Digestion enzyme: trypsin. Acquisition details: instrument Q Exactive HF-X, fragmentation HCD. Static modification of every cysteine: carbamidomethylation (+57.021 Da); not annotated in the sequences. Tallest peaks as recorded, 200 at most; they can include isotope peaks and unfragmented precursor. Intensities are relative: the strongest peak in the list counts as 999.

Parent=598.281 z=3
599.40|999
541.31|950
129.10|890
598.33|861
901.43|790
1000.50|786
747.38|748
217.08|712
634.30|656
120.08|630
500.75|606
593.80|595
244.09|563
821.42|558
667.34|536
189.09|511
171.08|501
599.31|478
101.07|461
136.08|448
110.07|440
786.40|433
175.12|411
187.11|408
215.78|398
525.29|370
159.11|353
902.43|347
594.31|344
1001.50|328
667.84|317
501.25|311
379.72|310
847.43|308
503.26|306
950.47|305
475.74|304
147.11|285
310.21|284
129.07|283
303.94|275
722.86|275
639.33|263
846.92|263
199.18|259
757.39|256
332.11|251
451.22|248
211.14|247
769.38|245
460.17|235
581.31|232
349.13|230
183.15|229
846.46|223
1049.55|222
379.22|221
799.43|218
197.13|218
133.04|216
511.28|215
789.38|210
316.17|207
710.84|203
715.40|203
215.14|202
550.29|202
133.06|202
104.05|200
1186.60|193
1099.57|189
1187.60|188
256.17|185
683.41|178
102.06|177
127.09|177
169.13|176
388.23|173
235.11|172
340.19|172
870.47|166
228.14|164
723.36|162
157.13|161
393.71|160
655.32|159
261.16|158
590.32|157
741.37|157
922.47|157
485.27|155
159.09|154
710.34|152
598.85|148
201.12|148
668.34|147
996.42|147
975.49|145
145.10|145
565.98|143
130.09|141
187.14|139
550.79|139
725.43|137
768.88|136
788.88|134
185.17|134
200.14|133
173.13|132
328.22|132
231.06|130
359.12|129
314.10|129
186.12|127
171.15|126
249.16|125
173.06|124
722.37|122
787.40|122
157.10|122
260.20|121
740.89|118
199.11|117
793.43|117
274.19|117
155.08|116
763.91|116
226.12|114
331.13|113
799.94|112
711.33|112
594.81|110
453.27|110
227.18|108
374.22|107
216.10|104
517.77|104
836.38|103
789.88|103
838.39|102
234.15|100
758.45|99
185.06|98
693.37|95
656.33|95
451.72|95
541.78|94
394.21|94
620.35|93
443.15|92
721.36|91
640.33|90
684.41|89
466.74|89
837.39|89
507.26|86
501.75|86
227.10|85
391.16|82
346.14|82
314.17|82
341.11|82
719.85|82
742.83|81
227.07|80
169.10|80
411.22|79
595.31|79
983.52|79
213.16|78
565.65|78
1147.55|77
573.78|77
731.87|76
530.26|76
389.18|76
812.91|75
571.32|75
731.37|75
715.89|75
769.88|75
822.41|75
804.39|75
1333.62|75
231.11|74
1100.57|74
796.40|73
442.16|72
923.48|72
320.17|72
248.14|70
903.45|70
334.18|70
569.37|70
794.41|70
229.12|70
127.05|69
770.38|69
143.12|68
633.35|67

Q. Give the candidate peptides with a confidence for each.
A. TDDQFSVVDFNHNVR
Match probability: 99%
Competing matches: none close

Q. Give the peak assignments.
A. 175.12: y(1) +R | 274.19: y(2) +V | 388.23: y(3) +N | 525.29: y(4) +H | 639.33: y(5) +N | 320.17: y(5)^2+ | 786.40: y(6) +F | 393.71: y(6)^2+ | 901.43: y(7) +D | 451.22: y(7)^2+ | 1000.50: y(8) +V | 500.75: y(8)^2+ | 1099.57: y(9) +V | 550.29: y(9)^2+ | 1186.60: y(10) +S | 593.80: y(10)^2+ | 667.34: y(11)^2+ +F | 731.37: y(12)^2+ +Q | 788.88: y(13)^2+ +D | 217.08: b(2) +TD | 332.11: b(3) +D | 460.17: b(4) +Q | 769.38: y(6)-17 | 541.78: y(9)-17^2+ | 722.37: y(12)-18^2+ | 722.86: y(12)-17^2+ | 314.10: b(3)-18 | 442.16: b(4)-18 | 189.09: a(2) | 314.17: int VVD | 316.17: int FSV-18 | 334.18: int FSV | 359.12: int DDQ | 391.16: int DQF | 101.07: imm. Q | 110.07: imm. H | 120.08: imm. F | 394.21: y(6)^2+ 13C | 451.72: y(7)^2+ 13C | 501.25: y(8)^2+ 13C | 501.75: y(8)^2+ 13C2 | 550.79: y(9)^2+ 13C | 594.31: y(10)^2+ 13C | 594.81: y(10)^2+ 13C2 | 595.31: y(10)^2+ 13C3 | 640.33: y(5) 13C | 667.84: y(11)^2+ 13C | 668.34: y(11)^2+ 13C2 | 723.36: y(12)-17^2+ 13C | 731.87: y(12)^2+ 13C | 770.38: y(6)-17 13C | 787.40: y(6) 13C | 789.38: y(13)^2+ 13C | 789.88: y(13)^2+ 13C2 | 902.43: y(7) 13C | 1001.50: y(8) 13C | 1100.57: y(9) 13C | 1187.60: y(10) 13C

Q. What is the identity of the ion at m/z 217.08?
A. What appears at m/z 217.08 is b(2), namely the first 2 residues (TD), charge 1+.